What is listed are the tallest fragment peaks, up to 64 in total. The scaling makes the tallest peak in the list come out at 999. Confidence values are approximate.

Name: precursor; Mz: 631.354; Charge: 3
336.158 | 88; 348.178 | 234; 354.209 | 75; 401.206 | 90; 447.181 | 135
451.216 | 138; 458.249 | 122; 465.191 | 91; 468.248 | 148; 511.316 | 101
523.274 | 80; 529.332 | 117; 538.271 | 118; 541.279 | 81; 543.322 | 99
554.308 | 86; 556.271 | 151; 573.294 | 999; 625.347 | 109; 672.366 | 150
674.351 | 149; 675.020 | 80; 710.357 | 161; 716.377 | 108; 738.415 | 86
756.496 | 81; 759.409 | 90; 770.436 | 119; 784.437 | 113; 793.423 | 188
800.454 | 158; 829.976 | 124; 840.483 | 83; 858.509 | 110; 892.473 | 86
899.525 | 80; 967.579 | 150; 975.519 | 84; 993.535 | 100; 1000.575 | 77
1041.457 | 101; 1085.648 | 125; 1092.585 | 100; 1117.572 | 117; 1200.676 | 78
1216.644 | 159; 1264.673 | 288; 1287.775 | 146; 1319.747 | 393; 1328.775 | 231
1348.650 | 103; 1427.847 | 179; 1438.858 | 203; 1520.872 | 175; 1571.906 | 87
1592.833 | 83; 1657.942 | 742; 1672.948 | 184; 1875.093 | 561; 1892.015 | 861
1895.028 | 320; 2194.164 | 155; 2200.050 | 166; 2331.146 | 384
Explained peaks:
* 573.29 = y5
* 672.37 = y6
* 800.45 = y7
* 899.53 = y8
* 1000.58 = y9
* 1200.68 = y11
* 1328.78 = y12
* 1427.85 = y13
* 1657.94 = y15
* 336.16 = b3
* 465.19 = b4
* 892.47 = b8
* 993.54 = b9
* 1092.59 = b10
* 1319.75 = b12
* 1672.95 = b15
* 556.27 = y5-NH3
* 770.44 = y14-NH3^2
* 447.18 = b4-H2O
* 674.35 = b6-H2O
* 975.52 = b9-H2O
* 625.35 = parent-H2O^3
* 354.21 = int. PQK
ID: AYTEVKTVTVKVPQKNS (high, 99%)
Chemical formula: C84H142N22O27
Bond coverage: 11 of 16
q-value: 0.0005
Protein's organism: Mus musculus
Precursor neutral mass: 1891.040 Da

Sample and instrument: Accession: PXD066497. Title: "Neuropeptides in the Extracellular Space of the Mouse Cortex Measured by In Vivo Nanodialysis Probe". Species of origin: Mus musculus. Which protease was used? None; the peptides were measured undigested. The peptides were measured on timsTOF Pro.